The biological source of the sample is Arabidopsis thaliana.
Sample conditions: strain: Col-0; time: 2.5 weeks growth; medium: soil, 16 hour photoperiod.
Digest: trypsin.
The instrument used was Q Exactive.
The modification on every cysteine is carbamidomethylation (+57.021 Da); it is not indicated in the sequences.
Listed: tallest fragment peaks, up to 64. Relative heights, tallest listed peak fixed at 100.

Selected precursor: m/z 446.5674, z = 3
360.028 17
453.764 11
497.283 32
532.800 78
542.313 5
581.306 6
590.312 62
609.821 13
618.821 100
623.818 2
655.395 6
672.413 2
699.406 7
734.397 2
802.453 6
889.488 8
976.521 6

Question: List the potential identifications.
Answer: TGDASSFLERVR (secure, 99%)

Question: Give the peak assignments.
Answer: 453.764 -> y7²⁺ | 497.283 -> y8²⁺ | 532.800 -> y9²⁺ | 542.313 -> y4-NH3 | 581.306 -> y10-H2O²⁺ | 590.312 -> y10²⁺ | 609.821 -> y11-H2O²⁺ | 618.821 -> y11²⁺ | 655.395 -> y5-NH3 | 672.413 -> y5 | 802.453 -> y6-NH3 | 889.488 -> y7-NH3 | 976.521 -> y8-NH3

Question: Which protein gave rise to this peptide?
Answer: Uncharacterized protein At5g16550 (MQK4.29, Q94EY7), residues 69 to 80; number of other genes with the same peptide: 1.